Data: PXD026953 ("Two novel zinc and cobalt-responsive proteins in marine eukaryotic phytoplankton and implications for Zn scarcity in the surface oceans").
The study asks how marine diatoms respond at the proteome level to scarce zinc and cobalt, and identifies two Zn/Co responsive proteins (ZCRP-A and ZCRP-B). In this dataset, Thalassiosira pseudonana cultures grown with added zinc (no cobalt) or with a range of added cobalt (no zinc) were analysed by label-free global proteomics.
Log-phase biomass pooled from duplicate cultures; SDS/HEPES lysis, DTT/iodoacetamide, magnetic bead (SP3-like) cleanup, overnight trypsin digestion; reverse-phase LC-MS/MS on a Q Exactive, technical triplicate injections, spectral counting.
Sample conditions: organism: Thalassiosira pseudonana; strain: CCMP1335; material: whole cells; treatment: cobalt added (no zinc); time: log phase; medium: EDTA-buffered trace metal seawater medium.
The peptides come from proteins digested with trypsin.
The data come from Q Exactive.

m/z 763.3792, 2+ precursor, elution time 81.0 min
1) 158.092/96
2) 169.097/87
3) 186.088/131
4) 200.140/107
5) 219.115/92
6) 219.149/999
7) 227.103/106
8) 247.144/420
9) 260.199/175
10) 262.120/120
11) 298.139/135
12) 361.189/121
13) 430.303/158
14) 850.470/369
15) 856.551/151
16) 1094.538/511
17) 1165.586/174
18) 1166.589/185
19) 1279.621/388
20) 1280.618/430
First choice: VFNADEYEQGILK (confidence 99%)
Mods: none | Theoretical neutral mass: 1524.7460 Da | Explained intensity: 86% | Bonds covered: 6 of 12 | From protein: Uncharacterized protein (THAPSDRAFT_1954, B8BSE2) | Residues the ladder does not order: V1-F2, D5-E6, Y7-Q9, G10-I11, L12-K13
Peak assignments:
219.149: a2
1094.538: y9
1280.618: y11 M+1
247.144: b2
1279.621: y11
850.470: y7
1166.589: y10 M+1
260.199: y2
1165.586: y10
430.303: y4
186.088: int. NA
361.189: b3
262.120: int. FN
158.092: int. NA-CO